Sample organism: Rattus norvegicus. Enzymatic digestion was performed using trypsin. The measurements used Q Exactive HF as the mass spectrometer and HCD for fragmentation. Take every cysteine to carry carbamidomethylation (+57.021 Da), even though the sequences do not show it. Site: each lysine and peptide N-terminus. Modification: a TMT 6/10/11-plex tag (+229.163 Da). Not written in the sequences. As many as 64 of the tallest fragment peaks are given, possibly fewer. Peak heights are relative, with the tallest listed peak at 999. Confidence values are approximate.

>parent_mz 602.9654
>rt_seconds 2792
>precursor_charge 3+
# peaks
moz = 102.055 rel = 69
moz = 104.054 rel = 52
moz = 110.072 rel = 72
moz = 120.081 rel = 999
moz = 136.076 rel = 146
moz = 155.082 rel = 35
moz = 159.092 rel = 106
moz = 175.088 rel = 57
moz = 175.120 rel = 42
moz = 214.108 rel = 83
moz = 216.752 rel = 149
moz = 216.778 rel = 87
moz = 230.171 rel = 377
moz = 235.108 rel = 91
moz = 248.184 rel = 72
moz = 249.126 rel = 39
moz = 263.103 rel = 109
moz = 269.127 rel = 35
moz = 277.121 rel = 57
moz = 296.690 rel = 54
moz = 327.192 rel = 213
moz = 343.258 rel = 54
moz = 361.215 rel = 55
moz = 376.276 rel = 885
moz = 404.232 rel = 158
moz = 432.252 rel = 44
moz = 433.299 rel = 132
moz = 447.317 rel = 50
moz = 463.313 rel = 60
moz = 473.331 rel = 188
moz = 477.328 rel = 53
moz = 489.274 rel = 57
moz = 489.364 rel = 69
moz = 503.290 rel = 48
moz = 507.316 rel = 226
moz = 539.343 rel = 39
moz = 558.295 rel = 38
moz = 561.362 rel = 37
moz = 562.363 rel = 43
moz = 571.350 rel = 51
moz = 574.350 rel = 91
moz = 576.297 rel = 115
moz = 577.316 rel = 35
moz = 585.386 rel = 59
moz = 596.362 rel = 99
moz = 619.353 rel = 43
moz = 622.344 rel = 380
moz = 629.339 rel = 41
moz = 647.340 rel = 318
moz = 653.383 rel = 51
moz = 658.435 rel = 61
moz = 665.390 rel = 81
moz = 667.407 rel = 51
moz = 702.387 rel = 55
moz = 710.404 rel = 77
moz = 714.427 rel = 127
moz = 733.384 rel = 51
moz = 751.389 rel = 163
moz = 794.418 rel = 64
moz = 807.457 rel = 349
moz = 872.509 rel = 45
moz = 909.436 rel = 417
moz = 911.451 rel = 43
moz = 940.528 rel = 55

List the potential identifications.
MAGSAFDFEN[Deamidated]MK (firm, 99%)

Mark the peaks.
m/z 376.28: y1
m/z 507.32: y2
m/z 622.34: y3
m/z 751.39: y4
m/z 361.22: b1
m/z 432.25: b2
m/z 489.27: b3
m/z 576.30: b4
m/z 647.34: b5
m/z 794.42: b6
m/z 909.44: b7
m/z 733.38: y4-18
m/z 558.30: b4-18
m/z 629.34: b5-18
m/z 235.11: internal FD-28
m/z 249.13: internal FE-28
m/z 263.10: internal FD
m/z 277.12: internal FE
m/z 102.06: E immonium
m/z 104.05: M immonium
m/z 120.08: F immonium
m/z 230.17: tag ion

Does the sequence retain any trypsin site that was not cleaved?
Count: 0.

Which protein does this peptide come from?
Rab GDP dissociation inhibitor alpha (Gdi1, P50398), residues 424 to 435.

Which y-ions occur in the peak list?
y1, y2, y3 and y4.

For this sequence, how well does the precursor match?
The theoretical m/z is 602.9651, which gives an error of +0.5 ppm.